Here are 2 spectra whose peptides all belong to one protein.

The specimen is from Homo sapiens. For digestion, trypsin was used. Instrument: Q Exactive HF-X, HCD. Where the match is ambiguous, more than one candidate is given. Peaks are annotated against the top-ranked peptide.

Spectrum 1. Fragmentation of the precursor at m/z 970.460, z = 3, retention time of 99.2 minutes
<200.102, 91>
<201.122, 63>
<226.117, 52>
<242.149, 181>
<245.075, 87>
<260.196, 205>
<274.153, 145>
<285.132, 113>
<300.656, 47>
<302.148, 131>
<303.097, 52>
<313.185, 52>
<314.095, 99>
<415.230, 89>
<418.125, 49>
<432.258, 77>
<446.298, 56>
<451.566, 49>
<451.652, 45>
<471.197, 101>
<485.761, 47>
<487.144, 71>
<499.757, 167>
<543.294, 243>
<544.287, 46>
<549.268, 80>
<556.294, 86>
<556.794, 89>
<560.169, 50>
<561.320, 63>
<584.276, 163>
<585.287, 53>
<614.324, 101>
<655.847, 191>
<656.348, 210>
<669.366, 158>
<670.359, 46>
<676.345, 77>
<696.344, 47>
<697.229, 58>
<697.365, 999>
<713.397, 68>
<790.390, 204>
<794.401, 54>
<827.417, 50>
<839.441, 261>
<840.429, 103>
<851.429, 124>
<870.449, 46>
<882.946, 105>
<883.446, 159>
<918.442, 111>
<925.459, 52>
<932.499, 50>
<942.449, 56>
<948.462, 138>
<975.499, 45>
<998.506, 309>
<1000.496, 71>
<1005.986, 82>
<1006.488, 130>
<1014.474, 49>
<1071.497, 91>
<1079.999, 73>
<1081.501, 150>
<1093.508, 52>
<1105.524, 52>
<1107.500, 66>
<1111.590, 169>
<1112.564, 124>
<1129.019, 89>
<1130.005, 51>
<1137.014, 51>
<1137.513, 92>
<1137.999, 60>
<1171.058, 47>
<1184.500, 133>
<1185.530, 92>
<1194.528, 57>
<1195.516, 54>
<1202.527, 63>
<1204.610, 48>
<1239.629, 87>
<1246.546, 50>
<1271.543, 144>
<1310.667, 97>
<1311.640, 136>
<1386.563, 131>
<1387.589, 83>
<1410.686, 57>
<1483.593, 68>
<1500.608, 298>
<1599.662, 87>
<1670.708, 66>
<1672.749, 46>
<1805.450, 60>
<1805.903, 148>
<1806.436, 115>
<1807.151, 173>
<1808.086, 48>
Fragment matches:
697.365 b6
998.506 b9
1500.608 y13
656.348 b12^2 M+1
260.196 y2
790.390 y7
655.847 b12^2
1111.590 b10
499.757 b9^2
584.276 b5
669.366 a6
1081.501 y9
1271.543 y11
1184.500 y10
302.148 int PGF
1386.563 y12
851.429 b8
285.132 b2
918.442 y8
614.324 int PGFLQA
471.197 b4
1310.667 b12
415.230 int LPGF
556.794 b10^2 M+1
1599.662 y14
1239.629 b11
556.294 b10^2
676.345 y6
1483.593 y13-NH3
1670.708 y15
561.320 y5
446.298 y4
794.401 b7
313.185 int LQA
544.287 y5-NH3
Top hit: HFADLLPGFLQAVNDSCYQNDDSVLK
Assignment confidence: 99%
Alternative assignments: none

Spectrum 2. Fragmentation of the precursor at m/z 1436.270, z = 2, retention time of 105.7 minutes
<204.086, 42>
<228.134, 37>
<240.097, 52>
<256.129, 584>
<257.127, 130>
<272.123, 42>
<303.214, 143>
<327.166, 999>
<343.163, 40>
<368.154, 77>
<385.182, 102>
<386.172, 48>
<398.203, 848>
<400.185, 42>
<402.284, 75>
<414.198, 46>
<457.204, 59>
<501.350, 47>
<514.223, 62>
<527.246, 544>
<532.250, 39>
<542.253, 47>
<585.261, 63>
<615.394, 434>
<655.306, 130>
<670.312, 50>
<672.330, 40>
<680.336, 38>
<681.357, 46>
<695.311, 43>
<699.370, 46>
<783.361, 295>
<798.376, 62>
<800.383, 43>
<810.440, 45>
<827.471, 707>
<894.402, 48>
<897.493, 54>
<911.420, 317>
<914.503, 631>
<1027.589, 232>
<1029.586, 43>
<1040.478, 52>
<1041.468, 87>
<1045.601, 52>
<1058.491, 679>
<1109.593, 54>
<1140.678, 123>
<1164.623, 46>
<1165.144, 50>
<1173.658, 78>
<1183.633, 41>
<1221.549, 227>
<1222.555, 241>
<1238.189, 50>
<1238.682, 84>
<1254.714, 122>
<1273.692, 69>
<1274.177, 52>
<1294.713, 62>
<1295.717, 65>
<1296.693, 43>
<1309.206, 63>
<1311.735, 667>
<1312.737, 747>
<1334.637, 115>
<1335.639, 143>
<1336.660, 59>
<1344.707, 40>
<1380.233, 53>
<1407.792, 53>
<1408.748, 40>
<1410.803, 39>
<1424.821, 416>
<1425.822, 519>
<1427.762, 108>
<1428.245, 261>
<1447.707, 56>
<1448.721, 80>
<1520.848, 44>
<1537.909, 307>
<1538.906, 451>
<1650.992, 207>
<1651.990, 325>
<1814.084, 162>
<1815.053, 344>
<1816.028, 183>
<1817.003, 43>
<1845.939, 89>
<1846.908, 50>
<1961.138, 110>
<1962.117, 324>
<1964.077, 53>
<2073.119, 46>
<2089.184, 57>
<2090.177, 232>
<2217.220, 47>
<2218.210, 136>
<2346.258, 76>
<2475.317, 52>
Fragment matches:
327.166 b4
398.203 b5
1312.737 y12 M+1
827.471 y7
1058.491 b10
1311.735 y12
914.503 y8
256.129 b3
527.246 b6
1425.822 y13 M+1
1538.906 y14 M+1
615.394 y5
1424.821 y13
1651.990 y15 M+1
911.420 b9
1537.909 y14
783.361 b8
1222.555 b11 M+1
1027.589 y9
1221.549 b11
1650.992 y15
303.214 y2
1335.639 b12 M+1
655.306 b7
1140.678 y10
1254.714 y11
1334.637 b12
1961.138 y17
1427.762 prec-NH3^2
385.182 int QQQ
1041.468 b10-NH3
1448.721 b13 M+1
402.284 y3
1295.717 y12-NH3 M+1
1294.713 y12-NH3
514.223 int EQQQ
457.204 int AEQQ
2089.184 y18
1447.707 b13
1407.792 y13-NH3
1040.478 b10-H2O
894.402 b9-NH3
501.350 y4
2217.220 y19
810.440 y7-NH3
400.185 int AAEQ
272.123 int AAE
343.163 int AAAE
532.250 int QQQF
228.134 a3
Top hit: (+42.01)-AAAAAEQQQFYLLLGNLLSPDNVVRK
Assignment confidence: 99%
Alternative assignments: none

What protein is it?
Importin-5 (IPO5, O00410).

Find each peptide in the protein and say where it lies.
AAAAAEQQQFYLLLGNLLSPDNVVRK (2-27), HFADLLPGFLQAVNDSCYQNDDSVLK (213-238).

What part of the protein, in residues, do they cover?
They account for 52 of the protein's 1097 residues (5%).